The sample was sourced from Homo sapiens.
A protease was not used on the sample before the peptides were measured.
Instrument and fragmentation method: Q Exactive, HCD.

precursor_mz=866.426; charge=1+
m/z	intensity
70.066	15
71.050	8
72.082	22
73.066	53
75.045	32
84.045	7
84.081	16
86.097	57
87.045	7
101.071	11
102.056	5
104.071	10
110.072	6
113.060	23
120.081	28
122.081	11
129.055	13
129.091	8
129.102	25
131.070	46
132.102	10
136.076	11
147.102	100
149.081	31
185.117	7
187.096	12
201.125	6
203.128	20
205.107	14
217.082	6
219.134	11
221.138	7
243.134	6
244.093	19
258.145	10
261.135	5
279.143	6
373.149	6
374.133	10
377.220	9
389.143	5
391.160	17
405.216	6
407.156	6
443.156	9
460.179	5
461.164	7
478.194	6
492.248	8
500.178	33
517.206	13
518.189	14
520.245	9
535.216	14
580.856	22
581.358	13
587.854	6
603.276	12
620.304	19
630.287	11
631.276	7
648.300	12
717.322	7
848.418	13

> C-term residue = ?
It is leucine or isoleucine (L/I).

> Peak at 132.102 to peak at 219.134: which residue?
gap=87.032; residue=serine (S); residue mass=87.032

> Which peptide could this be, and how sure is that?
QDFSGISL
Confidence in the match: 0.99

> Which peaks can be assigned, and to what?
132.102 is y1, 219.134 is y2, 244.093 is b2, 391.160 is b3, 478.194 is b4, 535.216 is b5, 648.300 is b6, 201.125 is y2-H2O, 460.179 is b4-H2O, 461.164 is b4-NH3, 517.206 is b5-H2O, 518.189 is b5-NH3, 630.287 is b6-H2O, 631.276 is b6-NH3, 717.322 is b7-H2O, 101.071 is a1, 620.304 is a6, 848.418 is precursor-H2O, 258.145 is int SGI, 405.216 is int FSGI, 407.156 is int DFSG, 84.045 is Q-NH3 immonium, 86.097 is L/I immonium, 120.081 is F immonium

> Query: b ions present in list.
b2, b3, b4, b5 and b6.

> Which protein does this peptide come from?
E3 ubiquitin-protein ligase UBR2 (UBR2, Q8IWV8), residues 1430 to 1437.